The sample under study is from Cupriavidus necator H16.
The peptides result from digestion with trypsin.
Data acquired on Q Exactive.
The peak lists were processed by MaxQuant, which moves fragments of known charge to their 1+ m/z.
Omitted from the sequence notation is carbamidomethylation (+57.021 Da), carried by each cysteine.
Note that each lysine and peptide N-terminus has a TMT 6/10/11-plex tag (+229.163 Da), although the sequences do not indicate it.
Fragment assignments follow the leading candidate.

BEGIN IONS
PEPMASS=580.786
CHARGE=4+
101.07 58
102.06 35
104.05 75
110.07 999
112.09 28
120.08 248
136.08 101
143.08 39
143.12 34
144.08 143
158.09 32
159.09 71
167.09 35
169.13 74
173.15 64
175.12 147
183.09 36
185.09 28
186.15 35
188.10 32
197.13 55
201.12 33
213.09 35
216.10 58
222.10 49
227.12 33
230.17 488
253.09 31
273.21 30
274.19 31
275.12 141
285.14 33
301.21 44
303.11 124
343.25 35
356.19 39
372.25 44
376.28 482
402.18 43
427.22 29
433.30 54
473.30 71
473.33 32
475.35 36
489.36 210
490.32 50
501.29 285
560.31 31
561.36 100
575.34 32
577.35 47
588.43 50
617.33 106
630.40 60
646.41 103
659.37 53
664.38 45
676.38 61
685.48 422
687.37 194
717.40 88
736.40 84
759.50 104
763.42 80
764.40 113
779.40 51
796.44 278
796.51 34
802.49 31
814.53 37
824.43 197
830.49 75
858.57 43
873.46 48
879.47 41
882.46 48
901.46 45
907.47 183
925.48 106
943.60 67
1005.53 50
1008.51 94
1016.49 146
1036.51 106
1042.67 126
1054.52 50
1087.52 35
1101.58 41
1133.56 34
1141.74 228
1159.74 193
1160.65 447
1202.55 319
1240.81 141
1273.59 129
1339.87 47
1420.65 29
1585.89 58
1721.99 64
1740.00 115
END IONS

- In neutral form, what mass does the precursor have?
  The calculation (m/z − 1.00728) × 4 returns 2319.115 Da.

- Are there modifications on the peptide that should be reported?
  No, nothing to report.

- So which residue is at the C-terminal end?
  Lysine (K)

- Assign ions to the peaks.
  376.28 (y1 +K), 490.32 (y2 +N), 561.36 (y3 +A), 676.38 (y4 +D), 763.42 (y5 +S), 343.25 (b1 +L), 560.31 (b3 +GC), 617.33 (b4 +G), 764.40 (b5 +F), 901.46 (b6 +H), 1016.49 (b7 +D), 1087.52 (b8 +A), 1202.55 (b9 +D), 1273.59 (b10 +A), 1420.65 (b11 +F), 473.30 (y2-NH3), 882.46 (y6-H2O), 736.40 (a5), 873.46 (a6), 110.07 (imm. H), 120.08 (imm. F), 230.17 (intact tag)

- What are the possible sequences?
  LGCGFHDADAFHSDANK (confidence 99%)